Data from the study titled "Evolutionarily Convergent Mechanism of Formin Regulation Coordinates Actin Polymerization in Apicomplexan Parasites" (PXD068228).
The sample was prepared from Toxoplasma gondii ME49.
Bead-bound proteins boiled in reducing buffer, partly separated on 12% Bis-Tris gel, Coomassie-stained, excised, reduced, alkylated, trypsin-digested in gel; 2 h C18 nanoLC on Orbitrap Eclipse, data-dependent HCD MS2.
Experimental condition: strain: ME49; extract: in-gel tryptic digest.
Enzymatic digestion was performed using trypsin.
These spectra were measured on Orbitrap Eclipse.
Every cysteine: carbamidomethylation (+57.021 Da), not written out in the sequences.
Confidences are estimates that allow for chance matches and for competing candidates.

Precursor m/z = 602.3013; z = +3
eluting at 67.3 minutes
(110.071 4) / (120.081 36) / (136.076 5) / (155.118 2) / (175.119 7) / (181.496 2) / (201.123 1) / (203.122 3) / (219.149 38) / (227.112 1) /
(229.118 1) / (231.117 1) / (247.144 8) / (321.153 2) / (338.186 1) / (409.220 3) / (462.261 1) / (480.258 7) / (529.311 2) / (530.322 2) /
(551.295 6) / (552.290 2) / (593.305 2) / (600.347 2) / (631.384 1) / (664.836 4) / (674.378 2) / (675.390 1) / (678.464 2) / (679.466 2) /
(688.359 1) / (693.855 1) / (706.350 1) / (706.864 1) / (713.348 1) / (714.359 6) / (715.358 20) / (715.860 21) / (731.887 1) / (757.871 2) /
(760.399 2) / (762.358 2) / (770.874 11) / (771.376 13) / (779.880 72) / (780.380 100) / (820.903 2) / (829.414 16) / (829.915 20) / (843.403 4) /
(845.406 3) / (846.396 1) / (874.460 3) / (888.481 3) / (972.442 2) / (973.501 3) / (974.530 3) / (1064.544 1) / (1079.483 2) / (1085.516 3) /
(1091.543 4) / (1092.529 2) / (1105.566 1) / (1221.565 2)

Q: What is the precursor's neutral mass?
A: From (m/z − 1.00728) × 3 we get 1803.882 Da.

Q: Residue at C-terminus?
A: Arginine, written R.

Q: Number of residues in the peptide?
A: It contains 15 residues.

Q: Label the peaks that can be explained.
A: 120.081 imm(F) | 136.076 imm(Y) | 175.119 y1 | 201.123 int(VE-CO) | 219.149 a2 | 229.118 int(VE) | 247.144 b2 | 321.153 y2-NH3 | 338.186 y2 | 409.220 y3 | 480.258 y4 | 551.295 y5 | 664.836 y11++ | 706.350 y12-H2O++ | 714.359 y6 | 715.358 y12++ | 715.860 y12++ isotope | 770.874 y13-H2O++ | 771.376 y13-H2O++ isotope | 779.880 y13++ | 780.380 y13++ isotope | 820.903 y14-NH3++ | 829.414 y14++ | 829.915 y14++ isotope | 843.403 y7 | 972.442 y8 | 1091.543 b9

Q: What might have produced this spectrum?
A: FVETSRLEEYAAAYR (confidence 0.99)

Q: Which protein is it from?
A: Rhoptry neck protein RON3 (RON3, S8EX30), residues 1637 to 1651.